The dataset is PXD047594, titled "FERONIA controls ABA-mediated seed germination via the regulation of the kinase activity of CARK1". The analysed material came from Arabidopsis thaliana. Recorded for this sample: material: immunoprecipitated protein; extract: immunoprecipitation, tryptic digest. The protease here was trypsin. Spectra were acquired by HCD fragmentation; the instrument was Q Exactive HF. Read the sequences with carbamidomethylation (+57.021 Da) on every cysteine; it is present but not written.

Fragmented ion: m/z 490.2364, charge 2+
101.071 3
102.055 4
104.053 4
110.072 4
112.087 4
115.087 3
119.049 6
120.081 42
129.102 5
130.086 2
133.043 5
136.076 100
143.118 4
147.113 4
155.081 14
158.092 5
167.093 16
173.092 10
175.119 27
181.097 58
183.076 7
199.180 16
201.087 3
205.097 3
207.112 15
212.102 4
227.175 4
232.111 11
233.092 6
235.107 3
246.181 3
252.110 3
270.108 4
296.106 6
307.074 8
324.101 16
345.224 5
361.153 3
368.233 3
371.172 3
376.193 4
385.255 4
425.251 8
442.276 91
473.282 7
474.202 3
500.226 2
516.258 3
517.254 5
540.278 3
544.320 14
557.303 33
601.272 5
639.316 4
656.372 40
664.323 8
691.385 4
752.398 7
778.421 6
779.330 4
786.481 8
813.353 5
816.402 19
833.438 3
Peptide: YCVDGPLR
Probability: 50%
Competing matches: YCVDGPIR (confidence 50%)
These differ only by I and L, which have the same mass.
Neutral mass: 978.458 Da
What each peak is (best match): 112.087 is imm. R-NH3 | 133.043 is imm. C(cam) | 136.076 is imm. Y | 155.081 is GP internal | 158.092 is y1-NH3 | 175.119 is y1 | 270.108 is DGP internal | 296.106 is a2 | 324.101 is b2 | 368.233 is y3-NH3 | 385.255 is y3 | 425.251 is y4-NH3 | 442.276 is y4 | 540.278 is y5-NH3 | 557.303 is y5 | 656.372 is y6 | 816.402 is y7